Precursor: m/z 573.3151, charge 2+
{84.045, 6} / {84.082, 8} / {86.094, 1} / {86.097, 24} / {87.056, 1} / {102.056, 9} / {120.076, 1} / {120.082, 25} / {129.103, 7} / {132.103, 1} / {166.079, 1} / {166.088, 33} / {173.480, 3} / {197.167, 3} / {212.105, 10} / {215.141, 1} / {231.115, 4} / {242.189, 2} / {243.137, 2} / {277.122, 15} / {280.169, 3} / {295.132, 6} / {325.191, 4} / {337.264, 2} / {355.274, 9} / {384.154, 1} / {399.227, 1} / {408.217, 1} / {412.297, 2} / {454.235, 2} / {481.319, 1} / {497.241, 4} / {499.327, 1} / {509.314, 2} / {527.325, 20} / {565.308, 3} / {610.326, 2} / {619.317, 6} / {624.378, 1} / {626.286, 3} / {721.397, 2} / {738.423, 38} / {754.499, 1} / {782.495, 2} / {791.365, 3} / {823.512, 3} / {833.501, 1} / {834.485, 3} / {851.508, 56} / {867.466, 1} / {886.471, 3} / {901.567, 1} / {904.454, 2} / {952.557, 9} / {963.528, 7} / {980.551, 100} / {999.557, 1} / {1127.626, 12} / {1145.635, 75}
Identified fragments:
- 980.551: b9+
- 1145.635: p+
- 851.508: b8+
- 738.423: b7+
- 166.088: y1+
- 120.082: immonium F
- 86.097: immonium L/I
- 527.325: b5+
- 277.122: y2-H2O+
- 212.105: int PN
- 952.557: a9+
- 102.056: immonium E
- 355.274: b3+
- 84.082: immonium K-NH3
- 963.528: b9-NH3+
- 619.317: y5+
- 295.132: y2+
- 84.045: immonium E-H2O
- 325.191: int PNL
- 791.365: y7+
- 834.485: b8-NH3+
- 823.512: a8+
- 454.235: int PNLE
- 509.314: b5-H2O+
- 242.189: b2+
- 337.264: b3-H2O+
- 721.397: b7-NH3+
- 904.454: y8+
- 243.137: int LE
- 412.297: b4+
- 87.056: immonium N
- 624.378: b6+
- 215.141: int LE-CO
- 408.217: y3+
- 399.227: int LIGD
- 499.327: a5+
- 384.154: int GDPN
- 833.501: b8-H2O+
Best candidate: KLIGDPNLEF (confident, 99%)
Mods: none
Molecular formula: C53H84N12O16
Monoisotopic mass: 1144.6128 Da
Precursor error: +2.5 ppm
Backbone bonds with an ion: 8 of 9
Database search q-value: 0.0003
Protein match: GTP-binding nuclear protein Ran (RAN, P62826)
Residues: 167-176
Precursor neutral mass: 1144.616 Da
Residues whose order the peaks leave open: K1-L2

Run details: Sampled organism(s): Homo sapiens. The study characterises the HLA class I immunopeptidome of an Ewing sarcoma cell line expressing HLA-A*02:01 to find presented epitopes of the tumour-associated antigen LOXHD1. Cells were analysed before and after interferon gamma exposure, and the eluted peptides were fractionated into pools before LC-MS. Sample conditions: run type: fraction series; strain: SK-N-MC expressing HLA-A*02:01; material: cells; health: Ewing sarcoma; treatment: untreated; extract: HLA class I peptides (bb7.2 immunoprecipitation); fraction: 5. Was there a digestion step? No, the peptides were measured without protease treatment. The instrument used was Orbitrap Fusion.